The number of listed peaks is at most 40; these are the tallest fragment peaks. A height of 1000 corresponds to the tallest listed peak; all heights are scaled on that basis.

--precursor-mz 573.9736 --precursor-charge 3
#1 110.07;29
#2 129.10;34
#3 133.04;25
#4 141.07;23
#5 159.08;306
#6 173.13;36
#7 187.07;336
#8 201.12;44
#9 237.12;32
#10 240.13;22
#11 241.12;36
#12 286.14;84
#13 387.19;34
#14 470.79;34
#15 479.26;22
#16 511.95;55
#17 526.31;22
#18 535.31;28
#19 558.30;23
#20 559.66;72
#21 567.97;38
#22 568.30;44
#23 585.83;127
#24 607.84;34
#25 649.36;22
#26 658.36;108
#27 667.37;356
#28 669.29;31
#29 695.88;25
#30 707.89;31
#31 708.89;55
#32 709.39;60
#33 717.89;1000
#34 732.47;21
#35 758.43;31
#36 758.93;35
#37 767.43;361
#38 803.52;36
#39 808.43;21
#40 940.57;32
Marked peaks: y6 (732.47) | y7 (803.52) | y8 (940.57) | y8 2+ (470.79) | y9 2+ (535.31) | y10 2+ (585.83) | y11 2+ (667.37) | y12 2+ (717.89) | y13 2+ (767.43) | y13 3+ (511.95) | b2 (187.07) | b3 (286.14) | b4 (387.19) | y2-H2O (201.12) | y9-H2O 2+ (526.31) | y11-H2O 2+ (658.36) | y12-H2O 2+ (708.89) | y13-H2O 2+ (758.43) | a2 (159.08) | precursor-H2O 3+ (567.97) | precursor-NH3 3+ (568.30) | H immonium (110.07) | y12-H2O 2+ 13C (709.39) | y13-H2O 2+ 13C (758.93)
Proposed peptide: DAVTYTEHAKRKTVT
ID confidence: 99%
Calculated monoisotopic mass: 1718.8951 Da | Precursor mass error: +2.2 ppm | Protein: Histone H4 (H4C1, P62805) | Precursor neutral mass: 1718.899 Da

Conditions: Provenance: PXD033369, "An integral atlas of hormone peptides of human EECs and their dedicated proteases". The specimen is from Homo sapiens. Experimental condition: genotype: wild type. The experiment did not involve protease digestion of the sample. Tandem mass spectra were obtained on Orbitrap Exploris 480.